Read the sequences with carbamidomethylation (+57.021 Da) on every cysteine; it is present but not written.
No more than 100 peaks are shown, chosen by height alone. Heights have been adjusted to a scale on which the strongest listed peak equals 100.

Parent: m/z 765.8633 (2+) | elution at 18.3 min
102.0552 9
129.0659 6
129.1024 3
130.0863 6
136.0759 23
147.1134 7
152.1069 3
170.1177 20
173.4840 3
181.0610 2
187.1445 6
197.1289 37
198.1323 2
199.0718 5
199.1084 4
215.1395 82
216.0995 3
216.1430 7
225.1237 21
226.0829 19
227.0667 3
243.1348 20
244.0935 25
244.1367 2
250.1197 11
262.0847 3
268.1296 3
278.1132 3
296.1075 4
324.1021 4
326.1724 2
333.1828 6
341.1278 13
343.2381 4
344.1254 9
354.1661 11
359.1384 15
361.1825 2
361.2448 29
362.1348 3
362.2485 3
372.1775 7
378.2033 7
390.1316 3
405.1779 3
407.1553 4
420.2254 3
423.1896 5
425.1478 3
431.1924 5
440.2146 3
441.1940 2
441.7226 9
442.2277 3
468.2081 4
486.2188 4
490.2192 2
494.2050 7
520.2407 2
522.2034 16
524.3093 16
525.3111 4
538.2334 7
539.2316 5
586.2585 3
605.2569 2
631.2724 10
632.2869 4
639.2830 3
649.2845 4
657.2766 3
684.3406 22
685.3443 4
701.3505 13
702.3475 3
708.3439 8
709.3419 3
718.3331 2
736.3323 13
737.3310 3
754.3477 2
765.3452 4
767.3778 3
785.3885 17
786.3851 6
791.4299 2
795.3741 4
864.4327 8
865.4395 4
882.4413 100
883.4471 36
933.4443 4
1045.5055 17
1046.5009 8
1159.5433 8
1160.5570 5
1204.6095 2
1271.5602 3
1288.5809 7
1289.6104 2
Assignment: EIENYPTCYK(+86.04)K [90%]
Theoretical neutral mass: 1529.7072 Da
Intensity explained: 76%
Backbone bonds with an ion: 9 of 10
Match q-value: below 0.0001
Protein's organism: Mus musculus
Explained peaks: a1 (102.0552); y1-H2O (129.1024); y1-NH3 (130.0863); immonium Y (136.0759); y1 (147.1134); int PT (199.1084); a2 (215.1395); int EN-CO (216.0995); a2 iso1 (216.1430); b2-H2O (225.1237); int EN-H2O (226.0829); b2 (243.1348); int EN (244.0935); b2 iso1 (244.1367); int NY-CO (250.1197); int TC (262.0847); int NY (278.1132); int CY-CO (296.1075); int CY (324.1021); int PTC-H2O (341.1278); b3-H2O (354.1661); int PTC (359.1384); y2 (361.2448); y2 iso1 (362.2485); b3 (372.1775); int YK(+86.04) (378.2033); int ENY (407.1553); int TCY (425.1478); y6^2 (441.7226); y6^2 iso1 (442.2277); b4-H2O (468.2081); b4 (486.2188); int IENY (520.2407); int YPTC (522.2034); y3 (524.3093); y3 iso1 (525.3111); int CYK(+86.04) (538.2334); int CYK(+86.04) iso1 (539.2316); b5-H2O (631.2724); int TCYK(+86.04) (639.2830); b5 (649.2845); y4 (684.3406); y4 iso1 (685.3443); int PTCYK(+86.04) (736.3323); int PTCYK(+86.04) iso1 (737.3310); y5 (785.3885); y5 iso1 (786.3851); y6-H2O (864.4327); y6-H2O iso1 (865.4395); y6 (882.4413); y6 iso1 (883.4471); y7 (1045.5055); y7 iso1 (1046.5009); y8 (1159.5433); y9-NH3 (1271.5602); y9 (1288.5809)

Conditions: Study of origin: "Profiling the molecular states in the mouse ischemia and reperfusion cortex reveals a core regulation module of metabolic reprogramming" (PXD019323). Organism(s): Mus musculus. Digestion of the proteins employed trypsin. Fragmentation: HCD; instrument: Q Exactive Plus.